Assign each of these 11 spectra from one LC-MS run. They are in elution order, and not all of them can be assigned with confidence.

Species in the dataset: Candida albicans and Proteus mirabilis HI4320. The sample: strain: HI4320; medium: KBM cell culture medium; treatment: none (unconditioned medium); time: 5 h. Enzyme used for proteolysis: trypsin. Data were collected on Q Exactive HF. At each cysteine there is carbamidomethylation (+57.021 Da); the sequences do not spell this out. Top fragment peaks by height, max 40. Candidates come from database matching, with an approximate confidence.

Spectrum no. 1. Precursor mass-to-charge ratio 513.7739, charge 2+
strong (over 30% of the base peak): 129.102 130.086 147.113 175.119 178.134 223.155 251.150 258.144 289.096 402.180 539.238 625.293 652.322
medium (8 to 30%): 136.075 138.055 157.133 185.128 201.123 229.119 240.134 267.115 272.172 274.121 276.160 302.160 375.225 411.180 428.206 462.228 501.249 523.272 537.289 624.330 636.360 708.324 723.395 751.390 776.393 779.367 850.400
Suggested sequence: HICQLVEK
Confidence: very strong, 99%
Alternative assignments: none found
Formula: C44H75N13O13S
Share of listed intensity explained: 53%
Neutral mass: 1025.533 Da
Fragment ions: 129.10: y1-H2O | 130.09: y1-NH3 | 147.11: y1 | 223.16: a2 | 251.15: b2 | 258.14: y2-H2O | 375.23: y3 | 402.18: internal ICQ | 411.18: b3 | 501.25: internal CQLV | 539.24: b4 | 624.33: a5 | 652.32: b5 | 723.40: a6 | 751.39: b6 | 776.39: y6

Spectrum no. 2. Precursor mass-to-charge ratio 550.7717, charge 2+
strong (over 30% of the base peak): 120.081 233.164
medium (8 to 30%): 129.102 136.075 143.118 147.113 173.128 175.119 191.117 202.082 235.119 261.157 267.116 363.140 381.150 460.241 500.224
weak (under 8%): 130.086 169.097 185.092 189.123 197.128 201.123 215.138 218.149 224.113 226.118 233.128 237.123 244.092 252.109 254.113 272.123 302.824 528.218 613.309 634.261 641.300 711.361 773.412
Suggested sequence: LFENHPSSLG
Confidence: strong, 90%
Alternative assignments: none found
Formula: C49H73N13O16
Share of listed intensity explained: 50%
Neutral mass: 1099.529 Da
Fragment ions: 120.08: immonium F | 189.12: y2 | 233.16: a2 | 254.11: internal PSS-H2O | 261.16: b2 | 272.12: internal PSS | 363.14: internal ENH-H2O | 381.15: internal ENH | 460.24: y5 | 528.22: internal FENH | 613.31: a5 | 641.30: b5

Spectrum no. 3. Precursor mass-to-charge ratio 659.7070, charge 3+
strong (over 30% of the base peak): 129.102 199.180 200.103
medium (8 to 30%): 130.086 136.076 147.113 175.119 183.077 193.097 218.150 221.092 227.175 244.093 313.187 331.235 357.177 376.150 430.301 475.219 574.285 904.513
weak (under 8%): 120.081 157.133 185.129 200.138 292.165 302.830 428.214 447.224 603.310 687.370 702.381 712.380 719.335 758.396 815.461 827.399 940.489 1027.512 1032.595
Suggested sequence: LIAQIDQYKPDYVVLAK
Confidence: strong, 90%
Alternative assignments: none found
Formula: C93H149N21O26
Share of listed intensity explained: 78%
Neutral mass: 1976.099 Da
Fragment ions: 129.10: y1-H2O | 130.09: y1-NH3 | 136.08: immonium Y | 147.11: y1 | 157.13: internal IA-CO | 185.13: internal IA | 199.18: a2 | 200.10: internal AQ | 200.14: y2-H2O | 218.15: y2 | 227.18: b2 | 244.09: internal DQ | 292.17: internal YK | 313.19: internal IAQ | 331.24: y3 | 357.18: internal QID | 376.15: internal PDY | 428.21: internal AQID | 430.30: y4 | 475.22: internal PDYV | 574.29: internal PDYVV | 687.37: internal PDYVVL | 904.51: y8

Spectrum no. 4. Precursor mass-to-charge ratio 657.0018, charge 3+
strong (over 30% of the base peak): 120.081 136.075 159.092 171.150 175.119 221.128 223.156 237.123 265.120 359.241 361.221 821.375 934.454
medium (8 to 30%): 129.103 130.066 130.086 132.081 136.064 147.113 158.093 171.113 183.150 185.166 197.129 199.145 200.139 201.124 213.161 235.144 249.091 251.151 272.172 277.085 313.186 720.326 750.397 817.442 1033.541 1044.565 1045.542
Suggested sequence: HIPGTPFWVITNSNTER
Confidence: strong, 90%
Alternative assignments: none found
Formula: C89H133N25O26
Share of listed intensity explained: 39%
Neutral mass: 1967.984 Da
Fragment ions: 120.08: immonium F | 158.09: y1-NH3 | 159.09: immonium W | 175.12: y1 | 223.16: a2 | 251.15: b2 | 720.33: y6 | 750.40: b7 | 821.38: y7 | 934.45: y8 | 1033.54: y9

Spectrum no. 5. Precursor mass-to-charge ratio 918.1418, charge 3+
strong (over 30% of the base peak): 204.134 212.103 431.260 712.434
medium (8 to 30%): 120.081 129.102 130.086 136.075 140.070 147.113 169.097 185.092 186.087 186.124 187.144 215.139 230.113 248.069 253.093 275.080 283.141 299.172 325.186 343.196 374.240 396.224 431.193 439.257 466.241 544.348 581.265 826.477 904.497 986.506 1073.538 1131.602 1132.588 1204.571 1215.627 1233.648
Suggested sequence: QTLLLTHNIDTLGQMSCNPAIGGIGK
Confidence: strong, 90%
Alternative assignments: none found
Formula: C117H198N34O38S2
Share of listed intensity explained: 83%
Neutral mass: 2751.404 Da
Fragment ions: 129.10: y1-H2O | 130.09: y1-NH3 | 147.11: y1 | 169.10: internal PA | 186.09: internal GQ | 186.12: y2-H2O | 187.14: internal TL-CO | 204.13: y2 | 212.10: b2-H2O | 215.14: internal TL | 230.11: b2 | 248.07: internal SC | 275.08: internal CN | 283.14: internal NPA | 299.17: internal LGQ | 325.19: b3-H2O | 343.20: b3 | 374.24: y4 | 396.22: internal NPAI | 431.26: y5 | 439.26: b4-NH3 | 466.24: internal LTHN | 544.35: y6 | 712.43: y8 | 826.48: y9 | 986.51: y10 | 1073.54: y11 | 1132.59: b10-NH3 | 1204.57: y12 | 1233.65: b11-NH3

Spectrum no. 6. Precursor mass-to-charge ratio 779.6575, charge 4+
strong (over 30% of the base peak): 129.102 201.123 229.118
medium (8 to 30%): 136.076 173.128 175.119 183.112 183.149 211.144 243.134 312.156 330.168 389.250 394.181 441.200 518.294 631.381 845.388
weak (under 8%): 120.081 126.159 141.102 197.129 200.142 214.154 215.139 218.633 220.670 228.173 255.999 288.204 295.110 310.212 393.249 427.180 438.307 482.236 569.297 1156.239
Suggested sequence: DLESIEVVKPIVTVKDEDVDNM(+15.99)LETLR
Confidence: weak, 60%
Alternative assignments: other, weak, 40%
Neutral mass: 3114.601 Da
Fragment ions: 175.12: y1 | 183.15: internal PI-CO | 197.13: internal TL-H2O | 201.12: a2 | 211.14: internal PI | 215.14: internal TL | 228.17: internal VK | 229.12: b2 | 243.13: internal LE | 288.20: y2 | 310.21: internal PIV | 330.17: a3 | 389.25: y3 | 427.18: b4-H2O | 438.31: internal VKPI | 518.29: y4 | 631.38: y5

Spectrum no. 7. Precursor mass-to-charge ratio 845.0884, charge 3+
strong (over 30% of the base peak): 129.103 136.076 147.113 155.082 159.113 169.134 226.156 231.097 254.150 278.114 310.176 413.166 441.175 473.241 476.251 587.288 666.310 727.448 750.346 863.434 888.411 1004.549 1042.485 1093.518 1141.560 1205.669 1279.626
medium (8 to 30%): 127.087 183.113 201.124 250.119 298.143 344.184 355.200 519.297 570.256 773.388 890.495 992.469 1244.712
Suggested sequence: KEFAPAEDPGVISVTEIYNYYK
Confidence: very strong, 99%
Alternative assignments: none found
Formula: C118H173N25O37
Share of listed intensity explained: 80%
Neutral mass: 2532.243 Da
Fragment ions: 127.09: internal PG-CO | 129.10: y1-H2O | 136.08: immonium Y | 147.11: y1 | 155.08: internal PG | 183.11: internal IS-H2O | 201.12: internal IS | 231.10: internal TE | 250.12: internal YN-CO | 254.15: internal PGV | 278.11: internal YN | 298.14: internal PAE | 310.18: y2 | 344.18: internal TEI | 413.17: internal PAED | 441.18: internal YNY | 473.24: y3 | 476.25: b4 | 570.26: y4-NH3 | 587.29: y4 | 750.35: y5 | 773.39: b7 | 863.43: y6 | 888.41: b8 | 992.47: y7 | 1042.49: b10 | 1093.52: y8 | 1141.56: b11 | 1279.63: y10

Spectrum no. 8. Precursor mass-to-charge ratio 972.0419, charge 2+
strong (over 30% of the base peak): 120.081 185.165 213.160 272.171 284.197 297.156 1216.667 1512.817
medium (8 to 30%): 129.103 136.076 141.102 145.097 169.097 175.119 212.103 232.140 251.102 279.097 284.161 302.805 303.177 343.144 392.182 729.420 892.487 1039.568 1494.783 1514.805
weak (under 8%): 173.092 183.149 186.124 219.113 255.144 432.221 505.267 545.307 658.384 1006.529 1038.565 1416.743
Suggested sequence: IVAFPAQPLNYALIEQR
Confidence: very strong, 99%
Alternative assignments: none found
Formula: C91H143N23O24
Share of listed intensity explained: 58%
Neutral mass: 1942.069 Da
Fragment ions: 120.08: immonium F | 136.08: immonium Y | 141.10: internal PA-CO | 169.10: internal PA | 175.12: y1 | 185.17: a2 | 213.16: b2 | 219.11: internal AF | 284.20: b3 | 297.16: internal PAQ | 303.18: y2 | 432.22: y3 | 545.31: y4 | 658.38: y5 | 729.42: y6 | 892.49: y7 | 1006.53: y8 | 1216.67: y10 | 1512.82: y13

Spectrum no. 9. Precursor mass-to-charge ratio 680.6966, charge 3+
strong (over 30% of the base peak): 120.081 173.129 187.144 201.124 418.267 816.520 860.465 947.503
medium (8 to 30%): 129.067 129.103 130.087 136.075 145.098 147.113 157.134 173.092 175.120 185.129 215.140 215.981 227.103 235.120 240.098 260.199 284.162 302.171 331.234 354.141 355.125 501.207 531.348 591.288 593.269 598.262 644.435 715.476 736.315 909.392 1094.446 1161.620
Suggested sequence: QQDFPHATGELTALLSAIK
Confidence: strong, 90%
Alternative assignments: none found
Formula: C91H146N24O29
Share of listed intensity explained: 66%
Neutral mass: 2039.068 Da
Fragment ions: 120.08: immonium F | 129.10: y1-H2O | 130.09: y1-NH3 | 145.10: internal AT-CO | 147.11: y1 | 157.13: internal AL-CO | 173.09: internal AT | 185.13: internal AL | 187.14: internal LT-CO | 201.12: y4-NH3++ | 215.14: internal LT | 235.12: internal PH | 240.10: b2-NH3 | 260.20: y2 | 331.23: y3 | 354.14: b3-H2O | 355.13: b3-NH3 | 418.27: y4 | 501.21: b4-H2O | 531.35: y5 | 593.27: internal PHATGE | 598.26: b5-H2O | 644.44: y6 | 715.48: y7 | 816.52: y8 | 1094.45: b10-NH3

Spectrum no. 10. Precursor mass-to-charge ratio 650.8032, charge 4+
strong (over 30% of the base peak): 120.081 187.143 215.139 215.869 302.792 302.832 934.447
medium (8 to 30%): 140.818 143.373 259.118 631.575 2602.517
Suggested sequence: TLATEMADEFSAVYHSMHIGAYR
Confidence: weak, 60%
Alternative assignments: other, weak, 40%
Neutral mass: 2599.184 Da
Fragment ions: 120.08: immonium F | 187.14: a2 | 215.14: b2 | 934.45: y8

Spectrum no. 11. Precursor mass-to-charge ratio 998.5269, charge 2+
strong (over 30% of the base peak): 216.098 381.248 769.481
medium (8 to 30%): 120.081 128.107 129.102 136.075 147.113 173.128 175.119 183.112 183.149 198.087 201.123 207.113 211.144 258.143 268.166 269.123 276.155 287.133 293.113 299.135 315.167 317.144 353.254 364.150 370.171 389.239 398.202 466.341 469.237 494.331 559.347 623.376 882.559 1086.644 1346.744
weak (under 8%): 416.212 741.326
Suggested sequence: VTNTAYEMGFLPLGLIEK
Confidence: very strong, 99%
Alternative assignments: none found
Formula: C92H146N20O27S
Share of listed intensity explained: 86%
Neutral mass: 1995.039 Da
Fragment ions: 120.08: immonium F | 129.10: y1-H2O | 136.08: immonium Y | 147.11: y1 | 173.13: a2 | 183.11: b2-H2O | 183.15: internal LP-CO | 198.09: internal TN-H2O | 201.12: b2 | 211.14: internal LP | 216.10: internal TN | 258.14: y2-H2O | 268.17: internal PLG | 269.12: internal NTA-H2O | 276.16: y2 | 287.13: internal NTA | 293.11: internal YE | 299.14: internal TNT-H2O | 315.17: b3 | 317.14: internal TNT | 364.15: internal AYE | 381.25: internal LPLG | 389.24: y3 | 398.20: b4-H2O | 416.21: b4 | 469.24: b5-H2O | 494.33: internal PLGLI | 559.35: y5 | 623.38: internal PLGLIE | 769.48: y7 | 882.56: y8 | 1086.64: y10 | 1346.74: y12